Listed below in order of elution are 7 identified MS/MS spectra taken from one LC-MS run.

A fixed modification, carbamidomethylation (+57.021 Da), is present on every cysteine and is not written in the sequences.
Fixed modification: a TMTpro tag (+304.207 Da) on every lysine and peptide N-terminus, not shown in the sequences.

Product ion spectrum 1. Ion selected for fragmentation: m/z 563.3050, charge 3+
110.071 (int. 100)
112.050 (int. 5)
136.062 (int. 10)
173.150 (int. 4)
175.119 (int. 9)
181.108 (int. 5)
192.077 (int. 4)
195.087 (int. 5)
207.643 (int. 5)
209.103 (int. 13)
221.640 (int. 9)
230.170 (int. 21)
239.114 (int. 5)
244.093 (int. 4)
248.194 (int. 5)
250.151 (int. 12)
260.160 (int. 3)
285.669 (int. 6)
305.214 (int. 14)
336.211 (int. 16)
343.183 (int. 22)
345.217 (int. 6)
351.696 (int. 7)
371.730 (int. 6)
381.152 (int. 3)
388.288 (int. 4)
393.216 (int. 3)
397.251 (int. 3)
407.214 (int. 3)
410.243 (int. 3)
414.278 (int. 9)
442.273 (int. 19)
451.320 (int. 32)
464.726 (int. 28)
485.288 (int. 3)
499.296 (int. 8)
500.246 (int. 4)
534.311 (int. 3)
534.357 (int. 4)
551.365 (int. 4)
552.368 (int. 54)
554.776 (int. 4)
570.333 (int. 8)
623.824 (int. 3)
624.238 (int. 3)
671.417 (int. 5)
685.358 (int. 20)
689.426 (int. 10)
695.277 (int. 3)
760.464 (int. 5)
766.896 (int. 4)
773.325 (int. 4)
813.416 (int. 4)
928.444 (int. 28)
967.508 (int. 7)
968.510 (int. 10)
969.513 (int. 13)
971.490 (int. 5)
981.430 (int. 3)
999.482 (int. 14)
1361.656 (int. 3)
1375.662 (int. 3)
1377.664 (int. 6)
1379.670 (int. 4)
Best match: HGADQDAHTK (0.99)
Error: -0.2 ppm | Bonds covered: 9 of 9 | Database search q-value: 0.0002
Fragment matches:
m/z 451.320: y1
m/z 552.368: y2
m/z 689.426: y3
m/z 345.217: y3++
m/z 760.464: y4
m/z 623.824: y9++
m/z 442.273: b1
m/z 221.640: b1++
m/z 499.296: b2
m/z 250.151: b2++
m/z 570.333: b3
m/z 285.669: b3++
m/z 685.358: b4
m/z 343.183: b4++
m/z 813.416: b5
m/z 407.214: b5++
m/z 928.444: b6
m/z 464.726: b6++
m/z 999.482: b7
m/z 500.246: b7++
m/z 534.357: y2-H2O
m/z 671.417: y3-H2O
m/z 336.211: y3-H2O++
m/z 371.730: y4-H2O++
m/z 414.278: a1
m/z 971.490: a7
m/z 181.108: int AH-CO
m/z 209.103: int AH
m/z 239.114: int HT
m/z 244.093: int DQ
m/z 110.071: immonium H
m/z 305.214: tag ion

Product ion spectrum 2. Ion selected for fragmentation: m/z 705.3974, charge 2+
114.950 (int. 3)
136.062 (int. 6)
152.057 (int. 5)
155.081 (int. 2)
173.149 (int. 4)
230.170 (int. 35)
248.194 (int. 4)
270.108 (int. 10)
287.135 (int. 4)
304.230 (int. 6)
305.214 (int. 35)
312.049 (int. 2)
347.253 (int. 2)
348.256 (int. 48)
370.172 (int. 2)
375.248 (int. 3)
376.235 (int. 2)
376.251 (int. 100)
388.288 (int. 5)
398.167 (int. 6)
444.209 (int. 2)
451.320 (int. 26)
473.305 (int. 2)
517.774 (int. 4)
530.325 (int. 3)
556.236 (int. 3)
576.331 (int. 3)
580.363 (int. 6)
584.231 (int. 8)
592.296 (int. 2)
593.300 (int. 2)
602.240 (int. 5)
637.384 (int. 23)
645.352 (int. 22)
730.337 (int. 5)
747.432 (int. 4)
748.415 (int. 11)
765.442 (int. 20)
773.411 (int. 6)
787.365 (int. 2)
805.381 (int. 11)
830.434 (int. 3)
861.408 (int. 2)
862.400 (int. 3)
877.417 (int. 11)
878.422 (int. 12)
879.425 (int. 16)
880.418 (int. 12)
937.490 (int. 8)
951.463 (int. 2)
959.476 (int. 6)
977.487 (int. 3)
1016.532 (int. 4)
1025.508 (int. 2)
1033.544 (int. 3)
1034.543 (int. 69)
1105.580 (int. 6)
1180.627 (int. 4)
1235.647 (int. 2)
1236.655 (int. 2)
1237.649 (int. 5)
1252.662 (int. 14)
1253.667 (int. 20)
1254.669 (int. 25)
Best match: APGDQGEK (0.99)
Error: -0.3 ppm | Bonds covered: 7 of 7 | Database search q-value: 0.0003
Fragment matches:
m/z 451.320: y1
m/z 580.363: y2
m/z 637.384: y3
m/z 765.442: y4
m/z 937.490: y6
m/z 1034.543: y7
m/z 517.774: y7++
m/z 376.251: b1
m/z 473.305: b2
m/z 530.325: b3
m/z 645.352: b4
m/z 773.411: b5
m/z 830.434: b6
m/z 959.476: b7
m/z 747.432: y4-H2O
m/z 748.415: y4-NH3
m/z 1016.532: y7-H2O
m/z 348.256: a1
m/z 155.081: int PG
m/z 270.108: int PGD
m/z 398.167: int PGDQ
m/z 584.231: int PGDQGE
m/z 305.214: tag ion

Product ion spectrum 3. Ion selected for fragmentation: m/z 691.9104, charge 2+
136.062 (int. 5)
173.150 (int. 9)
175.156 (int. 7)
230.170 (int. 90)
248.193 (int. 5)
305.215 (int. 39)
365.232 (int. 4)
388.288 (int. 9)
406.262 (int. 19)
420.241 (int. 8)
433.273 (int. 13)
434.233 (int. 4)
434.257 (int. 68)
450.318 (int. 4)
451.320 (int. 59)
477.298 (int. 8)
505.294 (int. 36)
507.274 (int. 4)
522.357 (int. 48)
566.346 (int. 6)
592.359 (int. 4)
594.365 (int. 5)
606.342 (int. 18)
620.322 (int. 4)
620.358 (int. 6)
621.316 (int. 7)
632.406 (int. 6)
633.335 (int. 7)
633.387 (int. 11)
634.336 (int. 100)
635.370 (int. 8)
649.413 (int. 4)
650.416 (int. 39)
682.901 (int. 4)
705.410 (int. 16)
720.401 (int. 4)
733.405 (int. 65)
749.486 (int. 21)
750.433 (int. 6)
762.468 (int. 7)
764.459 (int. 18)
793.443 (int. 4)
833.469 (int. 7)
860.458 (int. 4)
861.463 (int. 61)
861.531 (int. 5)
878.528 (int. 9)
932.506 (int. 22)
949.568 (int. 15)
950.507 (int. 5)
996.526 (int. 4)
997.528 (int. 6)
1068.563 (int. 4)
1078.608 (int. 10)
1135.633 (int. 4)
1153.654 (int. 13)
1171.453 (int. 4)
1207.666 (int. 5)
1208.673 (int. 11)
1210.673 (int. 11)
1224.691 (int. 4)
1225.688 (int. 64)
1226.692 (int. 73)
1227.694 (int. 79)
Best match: EAEVQAK (0.99)
Error: +0.0 ppm | Bonds covered: 6 of 6 | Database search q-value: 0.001
Fragment matches:
m/z 451.320: y1
m/z 522.357: y2
m/z 650.416: y3
m/z 749.486: y4
m/z 878.528: y5
m/z 949.568: y6
m/z 434.257: b1
m/z 505.294: b2
m/z 634.336: b3
m/z 733.405: b4
m/z 861.463: b5
m/z 932.506: b6
m/z 632.406: y3-H2O
m/z 633.387: y3-NH3
m/z 406.262: a1
m/z 477.298: a2
m/z 606.342: a3
m/z 705.410: a4
m/z 833.469: a5
m/z 682.901: precursor-H2O++
m/z 305.215: tag ion

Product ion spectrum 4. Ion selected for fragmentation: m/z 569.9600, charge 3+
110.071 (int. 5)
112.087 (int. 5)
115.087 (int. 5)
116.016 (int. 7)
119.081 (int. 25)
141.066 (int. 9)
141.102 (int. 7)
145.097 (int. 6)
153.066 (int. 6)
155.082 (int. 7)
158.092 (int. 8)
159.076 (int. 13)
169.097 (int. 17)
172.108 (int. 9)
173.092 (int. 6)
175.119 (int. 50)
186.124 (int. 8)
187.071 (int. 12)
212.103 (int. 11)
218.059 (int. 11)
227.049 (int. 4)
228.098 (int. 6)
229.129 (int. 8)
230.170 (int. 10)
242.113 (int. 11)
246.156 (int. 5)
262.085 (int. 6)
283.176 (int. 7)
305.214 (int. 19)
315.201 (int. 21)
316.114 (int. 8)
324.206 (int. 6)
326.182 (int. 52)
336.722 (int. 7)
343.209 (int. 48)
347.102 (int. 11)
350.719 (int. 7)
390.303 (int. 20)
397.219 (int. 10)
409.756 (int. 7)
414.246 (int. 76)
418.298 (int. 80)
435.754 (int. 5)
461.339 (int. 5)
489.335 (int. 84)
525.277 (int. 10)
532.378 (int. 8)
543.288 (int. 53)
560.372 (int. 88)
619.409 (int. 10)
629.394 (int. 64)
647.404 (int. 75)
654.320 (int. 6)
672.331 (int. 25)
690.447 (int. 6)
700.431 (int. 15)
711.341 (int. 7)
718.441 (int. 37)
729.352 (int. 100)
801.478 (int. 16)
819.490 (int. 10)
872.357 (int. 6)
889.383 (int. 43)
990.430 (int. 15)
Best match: IAASATCGEEAPAR (0.99)
Error: -0.0 ppm | Bonds covered: 13 of 13 | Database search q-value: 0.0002
Fragment matches:
m/z 175.119: y1
m/z 246.156: y2
m/z 343.209: y3
m/z 172.108: y3++
m/z 414.246: y4
m/z 543.288: y5
m/z 672.331: y6
m/z 729.352: y7
m/z 889.383: y8
m/z 990.430: y9
m/z 418.298: b1
m/z 489.335: b2
m/z 560.372: b3
m/z 647.404: b4
m/z 718.441: b5
m/z 819.490: b6
m/z 158.092: y1-NH3
m/z 229.129: y2-NH3
m/z 326.182: y3-NH3
m/z 397.219: y4-NH3
m/z 525.277: y5-H2O
m/z 654.320: y6-H2O
m/z 711.341: y7-H2O
m/z 872.357: y8-NH3
m/z 629.394: b4-H2O
m/z 700.431: b5-H2O
m/z 801.478: b6-H2O
m/z 390.303: a1
m/z 461.339: a2
m/z 532.378: a3
m/z 619.409: a4
m/z 690.447: a5
m/z 141.066: int AS-H2O
m/z 141.102: int AP-CO
m/z 145.097: int AT-CO
m/z 155.082: int AT-H2O
m/z 159.076: int AS
m/z 169.097: int AP
m/z 173.092: int AT
m/z 187.071: int GE
m/z 218.059: int CG
m/z 262.085: int TC
m/z 316.114: int GEE
m/z 347.102: int CGE
m/z 112.087: immonium R-NH3
m/z 305.214: tag ion

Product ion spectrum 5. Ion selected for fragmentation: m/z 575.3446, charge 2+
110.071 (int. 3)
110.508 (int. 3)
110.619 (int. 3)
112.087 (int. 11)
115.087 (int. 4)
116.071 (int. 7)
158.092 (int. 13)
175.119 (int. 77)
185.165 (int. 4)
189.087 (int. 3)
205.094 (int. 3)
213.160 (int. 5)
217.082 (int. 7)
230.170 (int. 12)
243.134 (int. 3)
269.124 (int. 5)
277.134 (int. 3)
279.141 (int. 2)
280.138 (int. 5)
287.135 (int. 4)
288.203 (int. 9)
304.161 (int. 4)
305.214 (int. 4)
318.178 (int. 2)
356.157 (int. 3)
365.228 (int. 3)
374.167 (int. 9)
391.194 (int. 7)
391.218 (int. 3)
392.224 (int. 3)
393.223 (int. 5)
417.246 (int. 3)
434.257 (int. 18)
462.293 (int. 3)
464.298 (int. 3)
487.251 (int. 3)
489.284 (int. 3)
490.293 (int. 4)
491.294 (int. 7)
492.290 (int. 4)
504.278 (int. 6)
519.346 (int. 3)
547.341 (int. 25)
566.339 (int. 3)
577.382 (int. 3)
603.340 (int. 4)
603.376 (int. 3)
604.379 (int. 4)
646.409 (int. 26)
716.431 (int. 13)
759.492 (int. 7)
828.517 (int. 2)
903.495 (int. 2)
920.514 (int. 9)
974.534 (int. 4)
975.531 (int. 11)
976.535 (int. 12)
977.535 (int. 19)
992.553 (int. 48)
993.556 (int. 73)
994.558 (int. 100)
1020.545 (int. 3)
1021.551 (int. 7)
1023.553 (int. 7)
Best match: EIVISER (0.99)
Error: +1.8 ppm | Bonds covered: 6 of 6 | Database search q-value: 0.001
Fragment matches:
m/z 175.119: y1
m/z 304.161: y2
m/z 391.194: y3
m/z 504.278: y4
m/z 603.340: y5
m/z 716.431: y6
m/z 434.257: b1
m/z 547.341: b2
m/z 646.409: b3
m/z 759.492: b4
m/z 158.092: y1-NH3
m/z 287.135: y2-NH3
m/z 374.167: y3-NH3
m/z 487.251: y4-NH3
m/z 828.517: b5-H2O
m/z 519.346: a2
m/z 566.339: precursor-H2O++
m/z 112.087: immonium R-NH3
m/z 305.214: tag ion

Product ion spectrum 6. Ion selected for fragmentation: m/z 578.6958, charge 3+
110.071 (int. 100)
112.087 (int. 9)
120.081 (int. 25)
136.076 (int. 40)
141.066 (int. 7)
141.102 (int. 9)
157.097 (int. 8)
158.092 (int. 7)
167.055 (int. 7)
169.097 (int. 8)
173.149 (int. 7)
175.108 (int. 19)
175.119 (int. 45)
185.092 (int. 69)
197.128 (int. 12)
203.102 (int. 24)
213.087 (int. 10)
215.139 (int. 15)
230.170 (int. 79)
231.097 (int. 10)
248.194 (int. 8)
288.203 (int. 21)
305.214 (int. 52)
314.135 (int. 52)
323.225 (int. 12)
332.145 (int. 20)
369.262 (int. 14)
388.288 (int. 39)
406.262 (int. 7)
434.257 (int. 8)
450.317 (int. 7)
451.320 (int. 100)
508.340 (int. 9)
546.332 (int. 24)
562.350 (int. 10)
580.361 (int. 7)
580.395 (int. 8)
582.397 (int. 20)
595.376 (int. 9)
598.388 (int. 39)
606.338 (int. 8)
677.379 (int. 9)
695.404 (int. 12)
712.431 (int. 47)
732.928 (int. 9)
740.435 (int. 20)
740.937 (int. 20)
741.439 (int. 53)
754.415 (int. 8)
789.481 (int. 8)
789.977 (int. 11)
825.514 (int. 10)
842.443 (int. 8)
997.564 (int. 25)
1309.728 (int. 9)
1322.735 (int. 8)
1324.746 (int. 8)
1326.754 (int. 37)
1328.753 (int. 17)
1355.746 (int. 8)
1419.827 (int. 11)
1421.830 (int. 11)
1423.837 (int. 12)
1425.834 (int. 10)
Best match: KPFSASGK (0.90)
Error: -0.1 ppm | Bonds covered: 4 of 7 | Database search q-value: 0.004
Fragment matches:
m/z 451.320: y1
m/z 508.340: y2
m/z 595.376: y3
m/z 997.564: y7
m/z 369.262: b1++
m/z 120.081: immonium F
m/z 305.214: tag ion

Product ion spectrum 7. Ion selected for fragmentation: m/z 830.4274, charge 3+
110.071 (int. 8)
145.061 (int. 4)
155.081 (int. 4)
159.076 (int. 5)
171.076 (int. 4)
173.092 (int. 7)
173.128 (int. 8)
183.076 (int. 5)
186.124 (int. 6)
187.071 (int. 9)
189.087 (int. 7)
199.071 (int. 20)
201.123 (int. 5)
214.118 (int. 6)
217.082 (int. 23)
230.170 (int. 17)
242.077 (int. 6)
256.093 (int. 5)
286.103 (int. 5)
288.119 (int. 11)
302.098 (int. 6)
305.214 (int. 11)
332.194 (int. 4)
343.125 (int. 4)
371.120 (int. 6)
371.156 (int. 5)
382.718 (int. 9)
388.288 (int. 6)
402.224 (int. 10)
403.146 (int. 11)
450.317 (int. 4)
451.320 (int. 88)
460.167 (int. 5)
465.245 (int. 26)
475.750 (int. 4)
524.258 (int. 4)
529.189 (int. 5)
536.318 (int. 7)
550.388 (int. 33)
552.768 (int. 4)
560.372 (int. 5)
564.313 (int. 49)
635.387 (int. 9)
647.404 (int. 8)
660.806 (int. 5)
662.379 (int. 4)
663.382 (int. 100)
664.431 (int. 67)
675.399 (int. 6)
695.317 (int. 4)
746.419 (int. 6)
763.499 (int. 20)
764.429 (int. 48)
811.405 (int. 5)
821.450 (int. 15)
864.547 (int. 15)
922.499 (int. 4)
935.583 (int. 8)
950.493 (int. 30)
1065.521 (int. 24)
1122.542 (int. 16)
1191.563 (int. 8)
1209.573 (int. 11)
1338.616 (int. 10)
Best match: CVVTGEDGSESEATVNVK (0.99)
Error: -0.3 ppm | Bonds covered: 16 of 17 | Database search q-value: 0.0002
Fragment matches:
m/z 451.320: y1
m/z 550.388: y2
m/z 664.431: y3
m/z 763.499: y4
m/z 864.547: y5
m/z 935.583: y6
m/z 465.245: b1
m/z 564.313: b2
m/z 663.382: b3
m/z 764.429: b4
m/z 821.450: b5
m/z 950.493: b6
m/z 1065.521: b7
m/z 1122.542: b8
m/z 1209.573: b9
m/z 1338.616: b10
m/z 647.404: y3-NH3
m/z 746.419: b4-H2O
m/z 1191.563: b9-H2O
m/z 536.318: a2
m/z 635.387: a3
m/z 922.499: a6
m/z 145.061: int GS
m/z 155.081: int AT-H2O
m/z 159.076: int TG
m/z 173.092: int AT
m/z 173.128: int VT-CO
m/z 186.124: int VN-CO
m/z 187.071: int GE
m/z 189.087: int SE-CO
m/z 199.071: int SE-H2O
m/z 201.123: int VT
m/z 214.118: int VN
m/z 217.082: int SE
m/z 288.119: int TGE
m/z 302.098: int GED
m/z 403.146: int TGED
m/z 305.214: tag ion

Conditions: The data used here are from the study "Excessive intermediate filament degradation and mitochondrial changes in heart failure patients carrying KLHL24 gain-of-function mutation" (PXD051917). Species of origin: Homo sapiens. Peptides were generated by digestion with trypsin. For these measurements the instrument was Orbitrap Exploris 480 and fragmentation was done by HCD.